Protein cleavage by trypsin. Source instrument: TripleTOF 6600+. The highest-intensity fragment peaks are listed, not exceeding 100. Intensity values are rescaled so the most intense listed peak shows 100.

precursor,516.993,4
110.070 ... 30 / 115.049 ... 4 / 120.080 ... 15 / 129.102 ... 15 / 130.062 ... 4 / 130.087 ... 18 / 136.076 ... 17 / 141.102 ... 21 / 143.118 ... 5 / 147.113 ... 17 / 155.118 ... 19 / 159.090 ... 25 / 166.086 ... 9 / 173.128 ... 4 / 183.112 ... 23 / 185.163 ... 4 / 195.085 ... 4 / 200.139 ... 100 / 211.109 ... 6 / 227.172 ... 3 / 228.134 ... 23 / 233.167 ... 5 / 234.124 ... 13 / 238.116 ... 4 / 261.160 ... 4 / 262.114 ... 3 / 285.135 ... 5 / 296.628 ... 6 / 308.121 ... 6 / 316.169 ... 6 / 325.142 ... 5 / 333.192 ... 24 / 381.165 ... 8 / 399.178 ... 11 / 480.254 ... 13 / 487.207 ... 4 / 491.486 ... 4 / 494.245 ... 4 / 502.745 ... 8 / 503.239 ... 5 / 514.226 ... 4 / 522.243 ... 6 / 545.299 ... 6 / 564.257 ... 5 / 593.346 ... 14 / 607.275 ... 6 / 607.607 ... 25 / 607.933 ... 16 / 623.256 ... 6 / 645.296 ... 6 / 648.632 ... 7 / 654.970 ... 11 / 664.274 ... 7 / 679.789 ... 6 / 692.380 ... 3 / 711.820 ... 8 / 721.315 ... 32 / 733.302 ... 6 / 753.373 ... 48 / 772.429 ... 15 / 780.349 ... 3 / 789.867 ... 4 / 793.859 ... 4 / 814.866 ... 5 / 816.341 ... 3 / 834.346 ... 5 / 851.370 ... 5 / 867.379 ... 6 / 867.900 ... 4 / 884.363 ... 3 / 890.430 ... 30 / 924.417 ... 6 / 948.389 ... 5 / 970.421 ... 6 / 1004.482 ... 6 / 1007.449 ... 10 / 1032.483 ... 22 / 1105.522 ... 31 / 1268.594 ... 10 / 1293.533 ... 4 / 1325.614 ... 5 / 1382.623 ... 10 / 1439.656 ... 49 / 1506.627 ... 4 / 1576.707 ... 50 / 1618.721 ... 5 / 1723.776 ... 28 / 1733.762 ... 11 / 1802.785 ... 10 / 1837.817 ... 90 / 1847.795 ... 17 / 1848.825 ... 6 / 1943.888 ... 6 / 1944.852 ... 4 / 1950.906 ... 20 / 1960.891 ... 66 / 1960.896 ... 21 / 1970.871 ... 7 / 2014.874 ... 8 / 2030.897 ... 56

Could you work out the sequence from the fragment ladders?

Precursor m/z = 516.993, charge = 4+, neutral mass = 2063.943 Da.

y series (read from the C-terminus; start 19.018, water plus a proton):
y1 147.113: +128.095 = K
y2 333.192: +186.079 = W
y3 480.254: +147.062 = F
y4 593.346: +113.092 = L/I
y5 753.373: +160.027 = C(+57.02)
y6 890.430: +137.057 = H
y7 1004.482: +114.052 = N
y8 1105.522: +101.040 = T
y9 1268.594: +163.072 = Y
y10 1325.614: +57.020 = G
y11 1382.623: +57.009 = G
y12 1439.656: +57.033 = G
y13 1576.707: +137.051 = H
y14 1723.776: +147.069 = F
y15 1837.817: +114.041 = N
y16 1950.906: +113.089 = L/I
What is left from the last y ion to MH+: 114.04 = N

The matched sequence, NINFHGGGYTNHC(cam)LFWK, has a theoretical mass of 2063.942 Da. These steps cannot tell L from I.

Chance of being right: 99%
Peak identities:
| m/z | ion |
|---|---|
| 110.07 | imm(H) |
| 115.05 | int GG |
| 120.08 | imm(F) |
| 129.10 | y1-H2O |
| 130.09 | y1-NH3 |
| 136.08 | imm(Y) |
| 147.11 | y1 |
| 159.09 | imm(W) |
| 200.14 | a2 |
| 211.11 | b2-NH3 |
| 228.13 | b2 |
| 233.17 | int LF-CO |
| 261.16 | int LF |
| 285.14 | int FH |
| 316.17 | y2-NH3 |
| 333.19 | y2 |
| 399.18 | int NFH |
| 480.25 | y3 |
| 502.75 | y7++ |
| 522.24 | b10-H2O++ |
| 593.35 | y4 |
| 711.82 | y12-NH3++ |
| 753.37 | y5 |
| 780.35 | b8-NH3 |
| 890.43 | y6 |
| 1004.48 | y7 |
| 1105.52 | y8 |
| 1268.59 | y9 |
| 1325.61 | y10 |
| 1382.62 | y11 |
| 1439.66 | y12 |
| 1576.71 | y13 |
| 1723.78 | y14 |
| 1837.82 | y15 |
| 1950.91 | y16 |